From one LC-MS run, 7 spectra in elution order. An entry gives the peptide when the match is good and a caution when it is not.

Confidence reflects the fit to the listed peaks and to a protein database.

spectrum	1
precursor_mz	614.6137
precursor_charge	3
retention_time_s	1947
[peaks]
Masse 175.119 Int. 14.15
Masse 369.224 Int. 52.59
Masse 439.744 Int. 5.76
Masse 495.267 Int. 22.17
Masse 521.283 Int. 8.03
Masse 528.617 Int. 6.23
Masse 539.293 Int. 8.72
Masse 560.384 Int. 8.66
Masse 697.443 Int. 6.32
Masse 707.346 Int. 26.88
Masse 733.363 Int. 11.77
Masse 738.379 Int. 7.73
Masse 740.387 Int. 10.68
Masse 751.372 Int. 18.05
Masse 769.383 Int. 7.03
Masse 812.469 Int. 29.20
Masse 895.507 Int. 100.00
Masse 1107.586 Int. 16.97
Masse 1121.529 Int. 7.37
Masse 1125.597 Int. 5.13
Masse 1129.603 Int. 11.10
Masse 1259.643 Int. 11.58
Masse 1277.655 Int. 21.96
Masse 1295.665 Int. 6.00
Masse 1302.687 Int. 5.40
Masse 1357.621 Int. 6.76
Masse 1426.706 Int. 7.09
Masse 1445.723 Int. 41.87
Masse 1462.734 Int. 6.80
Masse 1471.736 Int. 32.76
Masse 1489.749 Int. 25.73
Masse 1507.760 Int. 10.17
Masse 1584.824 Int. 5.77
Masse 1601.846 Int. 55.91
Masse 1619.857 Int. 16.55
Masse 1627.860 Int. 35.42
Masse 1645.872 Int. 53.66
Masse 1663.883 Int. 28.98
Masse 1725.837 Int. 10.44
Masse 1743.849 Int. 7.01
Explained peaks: 175.119: y1; 369.224: y3; 560.384: b2; 697.443: b3; 812.469: b4; 539.293: y5-H3PO4; 751.372: y7-H3PO4; 895.507: b5-H3PO4; 1107.586: b7-H3PO4
Leading candidate: [TMTpro]-VRHDT[Phospho]PDTS[Phospho]PPR
Probability: 95%
Measured neutral mass: 1840.819 Da

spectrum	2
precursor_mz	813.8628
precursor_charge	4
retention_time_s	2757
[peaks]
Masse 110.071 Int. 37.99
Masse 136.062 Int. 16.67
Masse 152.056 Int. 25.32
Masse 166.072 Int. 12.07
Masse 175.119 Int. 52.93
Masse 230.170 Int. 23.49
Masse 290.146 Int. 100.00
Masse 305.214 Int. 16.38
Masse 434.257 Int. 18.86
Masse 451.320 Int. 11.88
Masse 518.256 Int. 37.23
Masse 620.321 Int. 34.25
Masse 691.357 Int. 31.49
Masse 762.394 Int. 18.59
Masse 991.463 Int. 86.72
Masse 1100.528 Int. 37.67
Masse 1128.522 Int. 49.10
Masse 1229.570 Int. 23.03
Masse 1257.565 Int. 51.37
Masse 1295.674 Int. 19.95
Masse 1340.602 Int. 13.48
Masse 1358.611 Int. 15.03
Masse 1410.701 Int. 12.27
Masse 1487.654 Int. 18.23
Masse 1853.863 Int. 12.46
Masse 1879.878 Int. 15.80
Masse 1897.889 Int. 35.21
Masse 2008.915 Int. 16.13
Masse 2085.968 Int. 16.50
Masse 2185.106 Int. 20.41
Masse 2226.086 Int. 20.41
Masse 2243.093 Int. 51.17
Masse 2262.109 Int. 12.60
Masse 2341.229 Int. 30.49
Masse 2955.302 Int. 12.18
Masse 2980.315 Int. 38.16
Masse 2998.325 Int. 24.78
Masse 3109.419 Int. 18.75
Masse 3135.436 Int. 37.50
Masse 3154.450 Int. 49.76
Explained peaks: 175.119: y1; 290.146: y2; 518.256: y4; 1295.674: y8; 1410.701: y9; 434.257: b1; 620.321: b3; 691.357: b4; 762.394: b5; 991.463: b8; 1128.522: b9; 1257.565: b10; 1358.611: b11; 1487.654: b12; 1897.889: y14-H3PO4; 1340.602: b11-H2O; 2980.315: b23-H3PO4; 1100.528: a9; 1229.570: a10; 110.071: Imm-H; 305.214: intact tag
Leading candidate: [TMTpro]-EGEAAGGDHETESTS[Phospho]DK[TMTpro]ETDIDDR
Probability: 45%
Not ruled out: [TMTpro]-EGEAAGGDHETES[Phospho]TSDK[TMTpro]ETDIDDR, probability 45%; [TMTpro]-EGEAAGGDHETEST[Phospho]SDK[TMTpro]ETDIDDR, probability 10%
Localization is not certain.
Measured neutral mass: 3251.422 Da

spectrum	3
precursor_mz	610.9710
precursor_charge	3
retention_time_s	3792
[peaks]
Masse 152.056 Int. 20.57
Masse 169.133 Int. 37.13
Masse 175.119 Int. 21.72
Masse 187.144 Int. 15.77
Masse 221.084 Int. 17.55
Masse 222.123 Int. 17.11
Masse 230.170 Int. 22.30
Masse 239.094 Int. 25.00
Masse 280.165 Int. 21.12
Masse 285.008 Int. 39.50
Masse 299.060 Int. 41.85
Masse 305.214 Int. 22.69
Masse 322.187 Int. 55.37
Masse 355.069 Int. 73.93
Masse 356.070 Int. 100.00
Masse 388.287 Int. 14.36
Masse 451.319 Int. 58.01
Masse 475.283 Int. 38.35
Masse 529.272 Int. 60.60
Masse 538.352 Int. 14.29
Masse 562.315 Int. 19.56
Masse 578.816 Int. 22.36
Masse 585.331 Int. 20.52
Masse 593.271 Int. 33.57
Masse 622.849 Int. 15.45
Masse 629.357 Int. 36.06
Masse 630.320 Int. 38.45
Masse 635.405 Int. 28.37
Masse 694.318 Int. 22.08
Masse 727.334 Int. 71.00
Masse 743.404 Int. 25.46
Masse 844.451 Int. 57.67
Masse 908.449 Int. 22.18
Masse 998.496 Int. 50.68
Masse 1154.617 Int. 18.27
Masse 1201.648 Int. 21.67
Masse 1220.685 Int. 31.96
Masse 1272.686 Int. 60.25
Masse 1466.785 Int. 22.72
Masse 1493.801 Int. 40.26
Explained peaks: 175.119: y1; 593.271: y5; 694.318: y6; 908.449: y8; 727.334: b4; 529.272: y5-CH4SO; 630.320: y6-CH4SO; 743.404: y7-CH4SO; 844.451: y8-CH4SO; 475.283: b2-H3PO4; 629.357: b4-H3PO4; 305.214: intact tag
Leading candidate: [TMTpro]-TS[Phospho]PGPVTITPSSM[Oxidation]R
Probability: 85%
Not ruled out: something unlisted, probability 15%
Measured neutral mass: 1829.891 Da

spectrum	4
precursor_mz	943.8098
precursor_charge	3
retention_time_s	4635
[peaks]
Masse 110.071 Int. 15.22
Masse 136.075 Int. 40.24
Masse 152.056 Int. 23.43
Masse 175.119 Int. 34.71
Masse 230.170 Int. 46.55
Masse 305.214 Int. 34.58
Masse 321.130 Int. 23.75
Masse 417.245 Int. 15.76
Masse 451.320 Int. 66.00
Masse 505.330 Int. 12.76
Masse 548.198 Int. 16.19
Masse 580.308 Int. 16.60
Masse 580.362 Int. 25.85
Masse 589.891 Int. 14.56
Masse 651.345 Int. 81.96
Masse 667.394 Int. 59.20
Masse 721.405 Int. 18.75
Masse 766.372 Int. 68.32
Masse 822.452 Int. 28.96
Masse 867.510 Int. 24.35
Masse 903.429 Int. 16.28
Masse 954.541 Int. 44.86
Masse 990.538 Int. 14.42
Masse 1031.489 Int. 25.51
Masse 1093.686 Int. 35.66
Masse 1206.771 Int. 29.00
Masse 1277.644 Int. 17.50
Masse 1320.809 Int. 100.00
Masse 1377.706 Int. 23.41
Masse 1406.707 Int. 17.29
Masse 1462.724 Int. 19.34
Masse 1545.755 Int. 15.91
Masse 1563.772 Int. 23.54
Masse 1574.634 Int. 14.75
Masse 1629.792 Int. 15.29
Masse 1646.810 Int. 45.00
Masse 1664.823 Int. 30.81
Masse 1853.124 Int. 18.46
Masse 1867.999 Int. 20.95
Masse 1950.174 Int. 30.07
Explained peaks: 451.320: y1; 580.362: y2; 667.394: y3; 867.510: y5; 954.541: y6; 1277.644: b9-H3PO4; 1462.724: b11-H3PO4; 1563.772: b12-H3PO4; 1664.823: b13-H3PO4; 305.214: intact tag
Leading candidate: [TMTpro]-RSPTFEEGS[Phospho]QGTTISSLSEK[TMTpro]
Probability: 35%
Not ruled out: [TMTpro]-RS[Phospho]PTFEEGSQGTTISSLSEK[TMTpro], probability 35%; [TMTpro]-RSPTFEEGSQGT[Phospho]TISSLSEK[TMTpro], probability 5%; [TMTpro]-RSPTFEEGSQGTT[Phospho]ISSLSEK[TMTpro], probability 5%; something unlisted, probability 20%
Localization is not certain.
Measured neutral mass: 2828.408 Da

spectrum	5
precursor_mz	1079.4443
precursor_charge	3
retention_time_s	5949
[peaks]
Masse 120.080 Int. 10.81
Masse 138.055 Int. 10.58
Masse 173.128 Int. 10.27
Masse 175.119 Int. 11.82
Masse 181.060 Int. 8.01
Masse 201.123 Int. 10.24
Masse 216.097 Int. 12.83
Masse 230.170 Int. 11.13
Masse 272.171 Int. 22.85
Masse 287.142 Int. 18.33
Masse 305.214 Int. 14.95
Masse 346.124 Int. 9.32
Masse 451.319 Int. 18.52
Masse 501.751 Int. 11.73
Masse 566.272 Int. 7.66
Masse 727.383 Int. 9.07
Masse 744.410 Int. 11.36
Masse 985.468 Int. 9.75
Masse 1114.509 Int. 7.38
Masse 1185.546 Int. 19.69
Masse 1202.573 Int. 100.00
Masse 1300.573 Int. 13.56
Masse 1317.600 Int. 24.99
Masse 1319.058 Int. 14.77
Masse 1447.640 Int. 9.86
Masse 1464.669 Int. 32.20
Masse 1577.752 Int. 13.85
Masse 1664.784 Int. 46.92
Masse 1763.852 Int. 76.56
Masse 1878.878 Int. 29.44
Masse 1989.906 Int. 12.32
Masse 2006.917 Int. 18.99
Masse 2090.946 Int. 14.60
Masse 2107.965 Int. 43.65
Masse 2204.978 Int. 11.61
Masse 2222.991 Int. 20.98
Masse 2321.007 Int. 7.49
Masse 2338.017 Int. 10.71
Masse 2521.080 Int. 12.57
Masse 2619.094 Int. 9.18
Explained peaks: 175.119: y1; 272.171: y2; 744.410: y6; 501.751: y8^2; 566.272: y9^2; 1202.573: y10; 1317.600: y11; 1464.669: y12; 1577.752: y13; 1664.784: y14; 1763.852: y15; 1878.878: y16; 287.142: b2; 727.383: y6-NH3; 985.468: y8-NH3; 1114.509: y9-NH3; 1185.546: y10-NH3; 1300.573: y11-NH3; 1447.640: y12-NH3; 1989.906: y17-H2O; 2090.946: y18-H2O; 2321.007: y20-H2O; 1319.058: y23-H3PO4^2; 173.128: int. LS-CO; 201.123: int. LS; 216.097: int. SQ; 346.124: int. DTE; 120.080: Imm-F
Leading candidate: [Acetyl]-MLSQDS[Phospho]NDDTEDVSLFDAEEETTNRPR
Probability: 60%
Not ruled out: [Acetyl]-MLSQDSNDDT[Phospho]EDVSLFDAEEETTNRPR, probability 30%
Localization is not certain.
Measured neutral mass: 3235.311 Da

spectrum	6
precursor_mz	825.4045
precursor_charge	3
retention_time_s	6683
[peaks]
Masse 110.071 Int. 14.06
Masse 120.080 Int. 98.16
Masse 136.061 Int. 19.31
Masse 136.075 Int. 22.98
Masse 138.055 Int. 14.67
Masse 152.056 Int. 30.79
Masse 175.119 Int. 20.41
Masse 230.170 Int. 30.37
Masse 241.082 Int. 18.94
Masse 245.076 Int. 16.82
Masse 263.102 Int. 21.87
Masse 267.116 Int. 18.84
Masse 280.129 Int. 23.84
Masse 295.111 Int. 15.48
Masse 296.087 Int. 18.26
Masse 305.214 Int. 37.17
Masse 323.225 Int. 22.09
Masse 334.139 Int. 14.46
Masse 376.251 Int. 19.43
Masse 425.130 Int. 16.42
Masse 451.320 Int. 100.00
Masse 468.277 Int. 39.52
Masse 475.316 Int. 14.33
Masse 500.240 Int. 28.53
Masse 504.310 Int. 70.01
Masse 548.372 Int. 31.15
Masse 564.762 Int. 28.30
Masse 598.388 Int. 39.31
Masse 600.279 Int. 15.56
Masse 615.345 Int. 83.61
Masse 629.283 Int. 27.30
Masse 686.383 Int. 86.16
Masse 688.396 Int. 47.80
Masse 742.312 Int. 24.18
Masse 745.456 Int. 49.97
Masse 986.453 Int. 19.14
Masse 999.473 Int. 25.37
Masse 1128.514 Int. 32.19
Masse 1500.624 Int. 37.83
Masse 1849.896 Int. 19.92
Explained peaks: 451.320: y1; 598.388: y2; 745.456: y3; 376.251: b1; 504.310: b2; 688.396: b4; 120.080: Imm-F; 305.214: intact tag
Leading candidate: [TMTpro]-AQPSS[Phospho]SEDELDSVFFK[TMTpro]
Probability: 35%
Not ruled out: [TMTpro]-AQPSSS[Phospho]EDELDSVFFK[TMTpro], probability 30%; [TMTpro]-AQPSSSEDELDS[Phospho]VFFK[TMTpro], probability 20%
Localization is not certain.
Measured neutral mass: 2473.192 Da

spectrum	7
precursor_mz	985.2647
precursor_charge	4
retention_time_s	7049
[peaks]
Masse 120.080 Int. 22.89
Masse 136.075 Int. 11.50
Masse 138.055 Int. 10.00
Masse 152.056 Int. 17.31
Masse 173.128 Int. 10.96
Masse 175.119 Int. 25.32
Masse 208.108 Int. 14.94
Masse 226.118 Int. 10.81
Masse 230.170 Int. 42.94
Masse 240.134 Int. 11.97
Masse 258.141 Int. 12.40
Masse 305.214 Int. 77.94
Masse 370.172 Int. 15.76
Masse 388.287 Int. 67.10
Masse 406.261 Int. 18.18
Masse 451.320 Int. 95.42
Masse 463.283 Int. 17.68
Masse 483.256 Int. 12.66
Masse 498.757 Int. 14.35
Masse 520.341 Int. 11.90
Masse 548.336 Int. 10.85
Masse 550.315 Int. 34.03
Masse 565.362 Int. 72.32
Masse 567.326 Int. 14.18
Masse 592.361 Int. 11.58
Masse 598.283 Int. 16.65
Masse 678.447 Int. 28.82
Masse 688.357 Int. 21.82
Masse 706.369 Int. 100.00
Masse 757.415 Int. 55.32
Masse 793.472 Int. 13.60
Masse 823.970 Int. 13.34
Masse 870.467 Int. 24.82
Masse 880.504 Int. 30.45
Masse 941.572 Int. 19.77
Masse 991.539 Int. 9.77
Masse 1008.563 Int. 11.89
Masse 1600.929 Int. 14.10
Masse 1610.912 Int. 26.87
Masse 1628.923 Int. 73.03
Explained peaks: 451.320: y1; 565.362: y2; 678.447: y3; 793.472: y4; 880.504: y5; 1008.563: y6; 406.261: b1; 463.283: b2; 550.315: b3; 548.336: y2-NH3; 991.539: y6-NH3; 706.369: b5-H3PO4; 823.970: b12-H3PO4^2; 370.172: int. PGSQ; 483.256: int. PGSQL; 520.341: int. SK[TMTpro]; 598.283: int. PGSQLD; 305.214: intact tag
Leading candidate: [TMTpro]-TGSSS[Phospho]PPGGLSK[TMTpro]PGSQLDSMLGSLQSDLNK[TMTpro]
Probability: 60%
Not ruled out: [TMTpro]-TGSS[Phospho]SPPGGLSK[TMTpro]PGSQLDSMLGSLQSDLNK[TMTpro], probability 25%
Localization is not certain.
Measured neutral mass: 3937.030 Da

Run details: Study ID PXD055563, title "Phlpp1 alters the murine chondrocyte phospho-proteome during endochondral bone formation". Sampled organism(s): Mus musculus. Sample conditions: material: chondrocytes; extract: phosphopeptide enriched (Fe-NTA); fraction: 07. Digested with trypsin. The mass spectrometer was Orbitrap Fusion Lumos.